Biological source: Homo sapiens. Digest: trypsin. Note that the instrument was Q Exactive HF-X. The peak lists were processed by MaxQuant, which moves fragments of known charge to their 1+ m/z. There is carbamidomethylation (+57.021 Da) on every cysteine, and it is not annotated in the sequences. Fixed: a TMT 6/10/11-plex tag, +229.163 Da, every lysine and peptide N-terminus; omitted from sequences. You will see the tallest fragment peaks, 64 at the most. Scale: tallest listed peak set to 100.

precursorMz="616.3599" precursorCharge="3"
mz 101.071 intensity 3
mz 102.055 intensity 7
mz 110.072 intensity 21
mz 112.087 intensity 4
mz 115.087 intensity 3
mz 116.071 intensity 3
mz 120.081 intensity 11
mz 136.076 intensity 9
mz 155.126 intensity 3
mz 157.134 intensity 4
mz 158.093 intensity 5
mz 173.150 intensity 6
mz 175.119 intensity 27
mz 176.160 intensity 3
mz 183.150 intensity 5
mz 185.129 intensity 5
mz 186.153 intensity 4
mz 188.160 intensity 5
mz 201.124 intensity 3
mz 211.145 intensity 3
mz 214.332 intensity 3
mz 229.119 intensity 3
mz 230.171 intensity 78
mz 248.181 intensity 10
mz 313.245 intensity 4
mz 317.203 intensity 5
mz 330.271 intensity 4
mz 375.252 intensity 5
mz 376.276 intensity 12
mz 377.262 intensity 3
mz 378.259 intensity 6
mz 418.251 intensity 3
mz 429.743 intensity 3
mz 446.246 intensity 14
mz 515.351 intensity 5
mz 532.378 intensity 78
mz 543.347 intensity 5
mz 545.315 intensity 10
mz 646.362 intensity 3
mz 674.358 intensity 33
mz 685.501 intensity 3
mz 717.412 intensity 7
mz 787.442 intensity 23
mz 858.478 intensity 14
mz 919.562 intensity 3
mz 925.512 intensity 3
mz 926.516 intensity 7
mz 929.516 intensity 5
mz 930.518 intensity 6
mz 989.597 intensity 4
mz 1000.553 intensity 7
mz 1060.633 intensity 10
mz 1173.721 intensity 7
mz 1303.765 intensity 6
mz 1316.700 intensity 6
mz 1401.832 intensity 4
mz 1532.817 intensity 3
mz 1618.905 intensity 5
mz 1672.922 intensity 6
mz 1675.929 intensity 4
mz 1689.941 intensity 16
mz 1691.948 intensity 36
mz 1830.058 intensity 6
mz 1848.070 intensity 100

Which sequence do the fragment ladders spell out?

Taking the precursor at m/z 616.3599 with its charge of 3+, we get a neutral mass of 1846.058 Da.

Take water plus a proton (19.018) as the start and read the y series from the C-terminus:
y1 175.119: +156.101 = R
y2 532.378: +357.259 = K(+229.16)
y? 989.597: +457.219 = a gap, left open
y? 1060.633: +71.036 = A
y? 1173.721: +113.088 = L/I
y? 1401.832: +228.111 = possibly D + L/I, or E + V, or M + P (order not shown)
Delta (MH+ - last y): 445.23 = possibly D + T, or E + S, after taking off the terminal +229.16 (order not shown)

b series | from N-terminus | start H+ (1.007):
b1 317.203: +316.196 = S with the terminal +229.16
b2 446.246: +129.043 = E
b3 545.315: +99.069 = V
b4 674.358: +129.043 = E
b5 787.442: +113.084 = L/I
b6 858.478: +71.036 = A
b7 929.516: +71.038 = A
b8 1000.553: +71.037 = A

Joining the ladders at b 1000.553 and y 532.378: 315.14 = possibly E + W (order not shown)

So far the sequence reads SEVELAAA<315.14>KR, with masses in place of the unread parts. Read L as L or I.

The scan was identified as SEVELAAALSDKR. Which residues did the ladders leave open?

Gap 315.14 -> LSD (315.143)
The whole peptide comes to 1846.057 Da, against 1846.058 measured.

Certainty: confident
Fragment ions: y2 = 532.378; intact tag = 230.171; b4 = 674.358; y1 = 175.119; b5 = 787.442; b6 = 858.478; b2 = 446.246; b3 = 545.315; y8 = 1060.633; E immonium = 102.055; y4-NH3 = 717.412; y9 = 1173.721; b8 = 1000.553; b7 13C = 930.518; b1 = 317.203; b7 = 929.516; y2-NH3 = 515.351; y1-NH3 = 158.093; y7 = 989.597; R-NH3 immonium = 112.087; y11 = 1401.832; a2 = 418.251; a4 = 646.362